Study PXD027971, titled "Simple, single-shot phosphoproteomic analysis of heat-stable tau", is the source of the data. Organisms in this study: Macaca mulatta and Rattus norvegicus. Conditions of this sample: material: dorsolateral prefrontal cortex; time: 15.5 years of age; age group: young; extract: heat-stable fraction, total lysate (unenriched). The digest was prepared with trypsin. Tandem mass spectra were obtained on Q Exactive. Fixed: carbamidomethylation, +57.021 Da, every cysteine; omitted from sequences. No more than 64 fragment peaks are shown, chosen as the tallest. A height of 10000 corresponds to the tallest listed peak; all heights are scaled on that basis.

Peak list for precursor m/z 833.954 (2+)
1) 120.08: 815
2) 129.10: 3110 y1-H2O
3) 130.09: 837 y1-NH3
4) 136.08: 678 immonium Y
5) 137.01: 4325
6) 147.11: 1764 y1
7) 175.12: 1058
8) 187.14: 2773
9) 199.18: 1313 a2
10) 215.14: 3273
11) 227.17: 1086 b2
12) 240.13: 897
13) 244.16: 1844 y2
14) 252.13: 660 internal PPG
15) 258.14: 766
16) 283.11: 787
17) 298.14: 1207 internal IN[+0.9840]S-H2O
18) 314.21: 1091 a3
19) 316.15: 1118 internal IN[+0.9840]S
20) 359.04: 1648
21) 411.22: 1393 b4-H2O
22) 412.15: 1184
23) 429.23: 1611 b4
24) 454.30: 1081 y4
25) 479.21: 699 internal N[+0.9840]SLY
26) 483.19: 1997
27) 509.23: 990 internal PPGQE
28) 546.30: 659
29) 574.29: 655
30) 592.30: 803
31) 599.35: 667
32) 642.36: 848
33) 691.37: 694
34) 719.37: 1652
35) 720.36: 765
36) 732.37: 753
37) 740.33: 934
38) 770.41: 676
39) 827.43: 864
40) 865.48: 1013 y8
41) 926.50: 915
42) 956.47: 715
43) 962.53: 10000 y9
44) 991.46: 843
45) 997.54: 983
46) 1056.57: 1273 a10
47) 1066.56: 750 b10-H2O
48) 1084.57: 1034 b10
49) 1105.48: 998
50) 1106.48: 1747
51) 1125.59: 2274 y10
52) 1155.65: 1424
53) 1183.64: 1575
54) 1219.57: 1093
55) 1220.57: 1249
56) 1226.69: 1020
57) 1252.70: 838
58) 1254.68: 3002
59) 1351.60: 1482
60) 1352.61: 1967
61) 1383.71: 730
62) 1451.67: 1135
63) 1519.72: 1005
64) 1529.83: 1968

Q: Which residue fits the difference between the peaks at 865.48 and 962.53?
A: Taking the difference yields 97.05, in agreement with proline (P), residue mass 97.05.

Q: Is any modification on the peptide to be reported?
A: Yes (deamidation on N3).

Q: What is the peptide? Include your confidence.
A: LIN[+0.9840]SLYPPGQEPIPK (firm)

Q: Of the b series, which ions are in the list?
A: b2, b4 and b10.

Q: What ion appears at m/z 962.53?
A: mz=962.53; ion=y9; description=the last 9 residues (PPGQEPIPK), charge 1+

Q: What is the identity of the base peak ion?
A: It is y9 at m/z 962.53: the last 9 residues (PPGQEPIPK), charge 1+.